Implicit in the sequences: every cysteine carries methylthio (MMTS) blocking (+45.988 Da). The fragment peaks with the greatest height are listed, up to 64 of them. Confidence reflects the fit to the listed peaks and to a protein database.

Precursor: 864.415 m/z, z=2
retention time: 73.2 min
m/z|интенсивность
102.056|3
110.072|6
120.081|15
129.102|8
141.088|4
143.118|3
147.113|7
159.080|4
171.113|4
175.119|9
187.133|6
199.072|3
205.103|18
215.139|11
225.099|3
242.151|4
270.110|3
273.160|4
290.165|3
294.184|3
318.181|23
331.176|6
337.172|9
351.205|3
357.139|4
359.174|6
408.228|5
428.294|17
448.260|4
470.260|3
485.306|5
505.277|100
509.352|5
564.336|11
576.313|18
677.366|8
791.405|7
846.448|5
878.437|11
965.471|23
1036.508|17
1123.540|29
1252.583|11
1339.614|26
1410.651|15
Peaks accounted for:
y5+: 505.28
y12+: 1123.54
y14+: 1339.61
y10+: 965.47
b3+: 318.18
y6+: 576.31
y11+: 1036.51
y15+: 1410.65
immonium F: 120.08
y9+: 878.44
y13+: 1252.58
y7+: 677.37
y1-H2O+: 129.10
y1+: 147.11
y8+: 791.41
PGGF internal: 359.17
y4+: 408.23
GIA internal: 242.15
GI internal: 171.11
y3+: 351.21
GI-CO internal: 143.12
y2+: 294.18
immonium E: 102.06
Rank 1: FGIASESASSNTAPGGFK
How sure: very strong
Other contenders: none close
Share of listed intensity explained: 71%
Organism: Gallus gallus
Stretches of unproven order: F1-I3

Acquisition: Sample: Gallus gallus. The protease used was trypsin. Which instrument? Q Exactive.